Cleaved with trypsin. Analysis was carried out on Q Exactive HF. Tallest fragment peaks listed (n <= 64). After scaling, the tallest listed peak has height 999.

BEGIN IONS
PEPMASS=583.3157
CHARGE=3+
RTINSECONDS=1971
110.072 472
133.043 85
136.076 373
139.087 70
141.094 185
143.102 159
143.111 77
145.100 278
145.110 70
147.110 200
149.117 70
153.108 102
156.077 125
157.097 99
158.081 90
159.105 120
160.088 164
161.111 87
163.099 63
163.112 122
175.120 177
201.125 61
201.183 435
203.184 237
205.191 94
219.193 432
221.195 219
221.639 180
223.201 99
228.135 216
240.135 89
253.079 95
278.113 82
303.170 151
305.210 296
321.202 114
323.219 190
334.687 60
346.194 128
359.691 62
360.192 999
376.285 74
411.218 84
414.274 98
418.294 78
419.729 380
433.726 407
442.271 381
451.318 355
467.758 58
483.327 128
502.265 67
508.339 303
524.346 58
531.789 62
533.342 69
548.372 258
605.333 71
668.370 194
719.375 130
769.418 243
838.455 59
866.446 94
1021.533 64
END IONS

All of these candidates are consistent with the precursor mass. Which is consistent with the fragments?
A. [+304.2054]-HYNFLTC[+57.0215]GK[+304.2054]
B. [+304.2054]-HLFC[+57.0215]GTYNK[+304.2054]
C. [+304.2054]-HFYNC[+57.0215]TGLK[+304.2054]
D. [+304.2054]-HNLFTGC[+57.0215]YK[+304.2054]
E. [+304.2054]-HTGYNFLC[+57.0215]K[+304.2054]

A, peptide [+304.2054]-HYNFLTC[+57.0215]GK[+304.2054]. Matched fragment ions of the b and y series: 13 for A, 3 for B, 5 for C, 3 for D and 3 for E.

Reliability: 0.99
Fragment ions: 110.072: imm(H), 133.043: imm(C(cam)), 136.076: imm(Y), 221.639: b1++, 278.113: internal-YN, 303.170: b2++, 305.210: tag ion, 334.687: y3++, 360.192: b3++, 414.274: a1, 433.726: b4++, 442.271: b1, 451.318: y1, 508.339: y2, 531.789: b6-H2O++, 605.333: b2, 668.370: y3, 719.375: b3, 769.418: y4, 838.455: a4, 866.446: b4